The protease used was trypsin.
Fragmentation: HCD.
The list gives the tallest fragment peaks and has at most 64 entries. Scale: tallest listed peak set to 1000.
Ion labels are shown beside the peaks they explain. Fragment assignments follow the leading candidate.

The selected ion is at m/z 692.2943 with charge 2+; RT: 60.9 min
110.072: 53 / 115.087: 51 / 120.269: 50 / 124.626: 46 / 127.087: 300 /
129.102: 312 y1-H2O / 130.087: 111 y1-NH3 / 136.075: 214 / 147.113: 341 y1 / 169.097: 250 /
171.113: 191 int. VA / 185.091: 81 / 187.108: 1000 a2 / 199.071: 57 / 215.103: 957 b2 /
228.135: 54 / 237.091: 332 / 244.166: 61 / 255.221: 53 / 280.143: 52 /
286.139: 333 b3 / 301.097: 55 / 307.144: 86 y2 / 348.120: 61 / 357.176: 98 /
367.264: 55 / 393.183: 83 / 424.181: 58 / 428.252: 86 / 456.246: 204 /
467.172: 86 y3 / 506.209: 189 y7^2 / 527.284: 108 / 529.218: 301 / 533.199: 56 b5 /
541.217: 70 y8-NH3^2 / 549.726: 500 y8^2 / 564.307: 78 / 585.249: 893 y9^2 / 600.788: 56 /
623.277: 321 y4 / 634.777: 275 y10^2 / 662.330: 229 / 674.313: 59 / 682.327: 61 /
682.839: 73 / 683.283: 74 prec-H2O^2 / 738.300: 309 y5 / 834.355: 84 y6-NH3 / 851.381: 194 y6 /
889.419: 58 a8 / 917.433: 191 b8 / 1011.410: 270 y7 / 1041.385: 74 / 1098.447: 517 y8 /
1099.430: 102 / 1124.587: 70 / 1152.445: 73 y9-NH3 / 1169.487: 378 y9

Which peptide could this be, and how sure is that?
DVASC[Carbamidomethyl]IDRC[Carbamidomethyl]C[Carbamidomethyl]K - 99%

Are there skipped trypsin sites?
1 altogether: after R8.

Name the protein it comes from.
Sorting nexin-7 (SNX7, Q9UNH6), residues 244 to 254.

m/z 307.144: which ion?
Assignment for m/z 307.144: y2, i.e. the last 2 residues (CK), charge 1+.

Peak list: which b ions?
b2, b3, b5 and b8.